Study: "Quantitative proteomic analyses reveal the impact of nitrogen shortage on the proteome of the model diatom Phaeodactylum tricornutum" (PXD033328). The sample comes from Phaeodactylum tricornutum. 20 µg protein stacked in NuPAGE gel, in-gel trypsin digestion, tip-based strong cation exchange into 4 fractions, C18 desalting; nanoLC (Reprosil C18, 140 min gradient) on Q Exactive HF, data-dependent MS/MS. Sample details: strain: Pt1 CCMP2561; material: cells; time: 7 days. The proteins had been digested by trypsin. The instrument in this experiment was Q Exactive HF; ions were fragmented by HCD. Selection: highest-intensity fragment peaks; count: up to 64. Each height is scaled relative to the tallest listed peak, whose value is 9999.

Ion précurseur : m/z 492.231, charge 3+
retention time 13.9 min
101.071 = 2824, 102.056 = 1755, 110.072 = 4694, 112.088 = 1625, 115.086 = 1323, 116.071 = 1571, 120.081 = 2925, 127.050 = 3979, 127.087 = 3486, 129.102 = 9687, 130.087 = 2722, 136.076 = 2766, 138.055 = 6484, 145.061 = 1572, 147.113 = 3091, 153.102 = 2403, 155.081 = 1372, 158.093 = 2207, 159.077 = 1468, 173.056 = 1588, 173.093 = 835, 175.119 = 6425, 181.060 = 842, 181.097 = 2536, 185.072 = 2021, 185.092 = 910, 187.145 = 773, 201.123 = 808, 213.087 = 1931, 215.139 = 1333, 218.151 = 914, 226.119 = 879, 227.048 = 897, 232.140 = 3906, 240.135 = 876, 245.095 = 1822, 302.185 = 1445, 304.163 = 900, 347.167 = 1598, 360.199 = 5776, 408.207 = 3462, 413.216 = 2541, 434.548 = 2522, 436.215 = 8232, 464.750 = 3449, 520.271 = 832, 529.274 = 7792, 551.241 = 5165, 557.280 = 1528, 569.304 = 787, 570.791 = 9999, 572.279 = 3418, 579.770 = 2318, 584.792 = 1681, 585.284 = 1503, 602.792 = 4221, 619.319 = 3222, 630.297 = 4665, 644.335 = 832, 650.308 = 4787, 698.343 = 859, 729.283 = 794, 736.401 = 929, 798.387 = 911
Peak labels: 175.119 -> y1; 232.140 -> y2; 360.199 -> y4; 572.279 -> y6; 408.207 -> y8 2+; 464.750 -> y9 2+; 529.274 -> y10 2+; 602.792 -> y11 2+; 434.548 -> y12 3+; 173.056 -> b2; 158.093 -> y1-NH3; 798.387 -> y8-NH3; 520.271 -> y10-H2O 2+; 570.791 -> y11-CH4SO 2+; 145.061 -> a2; 102.056 -> imm(E); 112.088 -> imm(R-NH3)
Suggested sequence: GDPM(+15.99)EISRPDGAGR selected as M+1 [very likely]
Mods: oxidation on M4 | Intensity explained: 35% | Measured neutral mass: 1473.671 Da (M+1 peak)